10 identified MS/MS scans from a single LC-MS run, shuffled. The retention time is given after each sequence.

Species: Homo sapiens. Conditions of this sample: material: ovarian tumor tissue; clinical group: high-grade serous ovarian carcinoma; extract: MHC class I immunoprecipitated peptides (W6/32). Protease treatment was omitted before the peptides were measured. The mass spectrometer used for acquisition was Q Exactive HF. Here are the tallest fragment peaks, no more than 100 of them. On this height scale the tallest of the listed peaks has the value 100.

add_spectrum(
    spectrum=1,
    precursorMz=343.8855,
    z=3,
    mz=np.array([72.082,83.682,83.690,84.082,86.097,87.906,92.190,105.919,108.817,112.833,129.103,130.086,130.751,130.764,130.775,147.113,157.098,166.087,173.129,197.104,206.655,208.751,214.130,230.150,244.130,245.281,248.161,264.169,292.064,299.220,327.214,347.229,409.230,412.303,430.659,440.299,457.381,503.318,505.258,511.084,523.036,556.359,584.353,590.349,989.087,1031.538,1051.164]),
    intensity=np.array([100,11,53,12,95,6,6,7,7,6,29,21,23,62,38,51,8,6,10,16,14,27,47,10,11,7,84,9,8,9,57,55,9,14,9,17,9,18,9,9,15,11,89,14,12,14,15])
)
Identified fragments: 147.113 y1, 248.161 y2, 347.229 y3, 503.318 y5, 590.349 y6, 214.130 b2, 327.214 b3, 440.299 b4, 264.169 b5++, 584.353 b6, 129.103 y1-H2O, 130.086 y1-NH3, 230.150 y2-H2O, 197.104 b2-NH3, 299.220 a3, 412.303 a4, 556.359 a6, 157.098 internal-GV, 244.130 internal-SGV, 72.082 imm(V), 84.082 imm(K-NH3), 86.097 imm(L/I)
Assignment: GRILSGVVTK [0.99]
Eluted at 40.3 min

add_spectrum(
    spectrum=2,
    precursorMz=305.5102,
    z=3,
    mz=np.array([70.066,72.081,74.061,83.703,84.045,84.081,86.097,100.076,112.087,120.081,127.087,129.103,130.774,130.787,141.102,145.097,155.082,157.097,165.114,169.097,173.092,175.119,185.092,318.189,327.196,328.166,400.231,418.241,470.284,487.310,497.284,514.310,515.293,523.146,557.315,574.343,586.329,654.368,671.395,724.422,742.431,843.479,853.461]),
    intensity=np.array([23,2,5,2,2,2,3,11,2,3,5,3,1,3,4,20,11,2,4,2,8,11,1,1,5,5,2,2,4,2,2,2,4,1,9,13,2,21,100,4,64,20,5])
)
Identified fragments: 175.119 y1, 487.310 y4, 574.343 y5, 671.395 y6, 742.431 y7, 843.479 y8, 173.092 b2, 470.284 y4-NH3, 557.315 y5-NH3, 654.368 y6-NH3, 327.196 y6-H2O++, 724.422 y7-H2O, 155.082 b2-H2O, 145.097 a2, 129.103 internal-GV-CO, 141.102 internal-AP-CO, 157.097 internal-GV, 169.097 internal-AP, 185.092 internal-PS, 400.231 internal-SGVR, 497.284 internal-PSGVR, 70.066 imm(P), 72.081 imm(V), 74.061 imm(T), 112.087 imm(R-NH3)
Assignment: ATAPSGVRR [0.99]
Eluted at 12.1 min

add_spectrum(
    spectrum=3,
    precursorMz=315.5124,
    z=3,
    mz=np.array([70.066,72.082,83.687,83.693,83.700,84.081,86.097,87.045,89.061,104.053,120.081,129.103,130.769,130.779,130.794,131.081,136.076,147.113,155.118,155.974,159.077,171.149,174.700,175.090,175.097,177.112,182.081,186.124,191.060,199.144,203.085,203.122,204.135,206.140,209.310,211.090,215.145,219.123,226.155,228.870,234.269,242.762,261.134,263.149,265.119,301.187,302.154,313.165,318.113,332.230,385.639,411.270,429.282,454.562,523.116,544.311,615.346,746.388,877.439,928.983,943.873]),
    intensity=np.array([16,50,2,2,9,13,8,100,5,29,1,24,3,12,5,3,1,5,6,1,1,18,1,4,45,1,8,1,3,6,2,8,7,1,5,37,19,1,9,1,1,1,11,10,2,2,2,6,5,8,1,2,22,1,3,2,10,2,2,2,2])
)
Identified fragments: 147.113 y1, 204.135 y2, 332.230 y3, 429.282 y4, 215.145 y4++, 544.311 y5, 615.346 y6, 746.388 y7, 199.144 b2, 129.103 y1-H2O, 186.124 y2-H2O, 411.270 y4-H2O, 171.149 a2, 302.154 internal-VMA, 318.113 internal-MAD, 70.066 imm(P), 72.082 imm(V), 84.081 imm(K-NH3), 104.053 imm(M)
Assignment: VVMADPKGK [0.99]
Eluted at 18.0 min

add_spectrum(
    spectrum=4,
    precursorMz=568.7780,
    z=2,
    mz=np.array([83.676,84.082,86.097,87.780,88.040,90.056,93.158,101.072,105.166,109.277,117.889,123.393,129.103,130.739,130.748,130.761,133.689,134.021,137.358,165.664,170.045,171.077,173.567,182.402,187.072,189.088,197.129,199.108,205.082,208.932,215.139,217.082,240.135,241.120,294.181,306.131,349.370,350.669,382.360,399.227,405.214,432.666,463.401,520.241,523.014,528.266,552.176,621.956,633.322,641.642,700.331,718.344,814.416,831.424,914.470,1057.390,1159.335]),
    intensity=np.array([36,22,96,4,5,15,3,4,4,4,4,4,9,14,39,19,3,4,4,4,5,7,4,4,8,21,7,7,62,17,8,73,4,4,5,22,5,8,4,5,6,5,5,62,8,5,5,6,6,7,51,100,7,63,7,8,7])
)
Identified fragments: 90.056 y1, 205.082 y2, 306.131 y3, 405.214 b3, 520.241 b4, 718.344 b6, 831.424 b7, 187.072 y2-H2O, 240.135 b2-H2O, 241.120 b2-NH3, 700.331 b6-H2O, 350.669 b6-H2O++, 914.470 b8-H2O, 189.088 internal-TD-CO, 197.129 internal-TI-H2O, 199.108 internal-PT, 215.139 internal-TI, 217.082 internal-TD, 528.266 internal-PTITD, 84.082 imm(K-NH3), 86.097 imm(L/I), 88.040 imm(D)
Assignment: KEFDPTITDA [0.99]
Eluted at 53.5 min

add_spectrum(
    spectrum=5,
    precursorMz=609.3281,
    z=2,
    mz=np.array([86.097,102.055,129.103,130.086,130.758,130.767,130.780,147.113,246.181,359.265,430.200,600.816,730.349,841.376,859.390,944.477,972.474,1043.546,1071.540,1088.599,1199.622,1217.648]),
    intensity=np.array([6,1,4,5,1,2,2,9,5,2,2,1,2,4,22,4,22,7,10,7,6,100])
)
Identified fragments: 147.113 y1, 246.181 y2, 359.265 y3, 1088.599 y10, 430.200 b4, 730.349 b7, 859.390 b8, 972.474 b9, 1071.540 b10, 129.103 y1-H2O, 130.086 y1-NH3, 841.376 b8-H2O, 102.055 a1, 944.477 a9, 1043.546 a10, 600.816 prec-NH3++, 1217.648 prec, 86.097 imm(L/I)
Assignment: ERSGVNSELVK [0.99]
Eluted at 28.1 min

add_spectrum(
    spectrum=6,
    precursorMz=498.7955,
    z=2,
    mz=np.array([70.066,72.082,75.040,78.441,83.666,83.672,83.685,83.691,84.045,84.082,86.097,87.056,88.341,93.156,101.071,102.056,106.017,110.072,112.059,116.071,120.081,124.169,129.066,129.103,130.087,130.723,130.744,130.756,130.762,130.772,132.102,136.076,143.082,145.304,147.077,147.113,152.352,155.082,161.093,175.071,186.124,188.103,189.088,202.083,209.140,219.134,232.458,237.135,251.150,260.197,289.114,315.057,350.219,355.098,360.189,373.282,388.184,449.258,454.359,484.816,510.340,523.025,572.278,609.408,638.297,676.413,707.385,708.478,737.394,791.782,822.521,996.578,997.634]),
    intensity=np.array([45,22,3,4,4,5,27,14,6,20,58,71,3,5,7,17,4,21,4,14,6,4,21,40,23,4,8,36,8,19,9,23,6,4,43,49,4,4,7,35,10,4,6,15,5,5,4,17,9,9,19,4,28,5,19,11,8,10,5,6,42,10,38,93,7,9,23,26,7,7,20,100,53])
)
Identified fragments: 147.113 y1, 260.197 y2, 373.282 y3, 510.340 y4, 609.408 y5, 708.478 y6, 822.521 y7, 175.071 b2, 289.114 b3, 388.184 b4, 737.394 b7, 129.103 y1-H2O, 130.087 y1-NH3, 147.077 a2, 360.189 a4, 996.578 prec, 350.219 internal-VHL, 72.082 imm(V), 84.082 imm(K-NH3), 86.097 imm(L/I), 87.056 imm(N), 110.072 imm(H)
Assignment: SSNVVHLIK [0.99]
Eluted at 43.8 min

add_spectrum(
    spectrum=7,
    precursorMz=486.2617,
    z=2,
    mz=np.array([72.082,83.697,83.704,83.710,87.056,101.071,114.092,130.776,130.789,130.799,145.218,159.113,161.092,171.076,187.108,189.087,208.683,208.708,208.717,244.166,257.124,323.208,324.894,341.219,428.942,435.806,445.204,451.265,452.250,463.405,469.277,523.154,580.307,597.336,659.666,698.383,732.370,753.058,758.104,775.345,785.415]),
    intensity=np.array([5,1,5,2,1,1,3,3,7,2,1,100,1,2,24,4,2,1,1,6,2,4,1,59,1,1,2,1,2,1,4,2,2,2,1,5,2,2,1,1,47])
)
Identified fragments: 244.166 y2, 341.219 y3, 469.277 y4, 597.336 y5, 698.383 y6, 785.415 y7, 187.108 b2, 323.208 y3-H2O, 451.265 y4-H2O, 452.250 y4-NH3, 580.307 y5-NH3, 159.113 a2, 161.092 internal-ST-CO, 171.076 internal-ST-H2O, 189.087 internal-ST, 257.124 internal-QQ, 445.204 internal-STQQ, 72.082 imm(V), 101.071 imm(Q)
Assignment: SVSTQQPPK [0.99]
Eluted at 14.3 min

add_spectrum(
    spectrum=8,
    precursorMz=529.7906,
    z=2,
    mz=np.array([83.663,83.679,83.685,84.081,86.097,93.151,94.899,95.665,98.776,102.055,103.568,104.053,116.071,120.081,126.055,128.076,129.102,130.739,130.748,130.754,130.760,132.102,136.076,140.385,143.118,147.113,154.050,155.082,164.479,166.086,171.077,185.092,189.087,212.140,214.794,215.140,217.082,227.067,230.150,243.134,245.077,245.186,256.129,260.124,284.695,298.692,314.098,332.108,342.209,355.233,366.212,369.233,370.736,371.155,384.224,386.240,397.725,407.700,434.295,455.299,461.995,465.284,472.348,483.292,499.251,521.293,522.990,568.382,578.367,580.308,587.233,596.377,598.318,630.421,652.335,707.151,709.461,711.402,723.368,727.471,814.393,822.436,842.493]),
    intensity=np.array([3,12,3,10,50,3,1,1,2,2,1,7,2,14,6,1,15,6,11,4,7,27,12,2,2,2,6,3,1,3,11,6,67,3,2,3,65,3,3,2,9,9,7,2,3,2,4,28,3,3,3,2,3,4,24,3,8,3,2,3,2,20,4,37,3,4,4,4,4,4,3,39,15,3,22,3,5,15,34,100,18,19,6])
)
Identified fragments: 132.102 y1, 245.186 y2, 472.348 y4, 630.421 y6, 727.471 y7, 842.493 y8, 217.082 b2, 332.108 b3, 587.233 b6, 814.393 b8, 407.700 b8++, 709.461 y7-H2O, 355.233 y7-H2O++, 314.098 b3-H2O, 189.087 a2, 155.082 internal-PG, 212.140 internal-TK-H2O, 227.067 internal-ED-H2O, 230.150 internal-TK, 245.077 internal-ED, 256.129 internal-PGT, 371.155 internal-DPGT, 384.224 internal-PGTK, 386.240 internal-GTKV, 483.292 internal-PGTKV, 596.377 internal-PGTKVL, 84.081 imm(K-NH3), 86.097 imm(L/I), 102.055 imm(E)
Assignment: SEDPGTKVLL [0.99]
Eluted at 58.0 min

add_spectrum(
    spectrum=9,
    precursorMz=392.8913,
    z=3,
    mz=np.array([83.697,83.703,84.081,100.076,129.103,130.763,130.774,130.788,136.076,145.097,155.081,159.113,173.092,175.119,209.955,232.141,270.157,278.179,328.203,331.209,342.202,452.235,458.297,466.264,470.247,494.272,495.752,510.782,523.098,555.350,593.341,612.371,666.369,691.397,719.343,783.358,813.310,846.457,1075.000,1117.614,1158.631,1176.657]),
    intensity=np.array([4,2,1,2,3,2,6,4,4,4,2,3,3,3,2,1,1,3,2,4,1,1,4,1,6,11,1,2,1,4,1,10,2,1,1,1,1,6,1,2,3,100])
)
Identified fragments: 175.119 y1, 232.141 y2, 331.209 y3, 494.272 y4, 593.341 y5, 510.782 y9++, 342.202 b6++, 846.457 b7, 470.247 b4-NH3, 666.369 b6-NH3, 1176.657 prec, 136.076 imm(Y)
Assignment: RRSSPVYVGR [0.99]
Eluted at 21.4 min

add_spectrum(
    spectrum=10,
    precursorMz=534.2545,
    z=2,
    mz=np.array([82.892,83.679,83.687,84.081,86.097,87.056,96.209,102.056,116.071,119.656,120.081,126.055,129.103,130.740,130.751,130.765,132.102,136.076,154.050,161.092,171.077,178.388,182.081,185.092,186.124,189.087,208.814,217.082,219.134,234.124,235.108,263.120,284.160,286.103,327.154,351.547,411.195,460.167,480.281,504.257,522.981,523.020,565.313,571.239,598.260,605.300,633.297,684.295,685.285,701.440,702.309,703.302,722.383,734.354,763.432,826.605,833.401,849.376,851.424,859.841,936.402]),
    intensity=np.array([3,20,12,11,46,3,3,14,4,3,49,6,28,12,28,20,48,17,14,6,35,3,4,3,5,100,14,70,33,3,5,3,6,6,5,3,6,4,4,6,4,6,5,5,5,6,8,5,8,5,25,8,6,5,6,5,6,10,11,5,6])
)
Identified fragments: 132.102 y1, 219.134 y2, 722.383 y6, 851.424 y7, 217.082 b2, 460.167 b4, 702.309 b6, 849.376 b7, 936.402 b8, 571.239 b5-NH3, 684.295 b6-H2O, 685.285 b6-NH3, 189.087 a2, 235.108 internal-FS, 504.257 internal-NKNF, 84.081 imm(K-NH3), 86.097 imm(L/I), 87.056 imm(N), 102.056 imm(E), 120.081 imm(F)
Assignment: SEENKNFSL [0.99]
Eluted at 53.9 min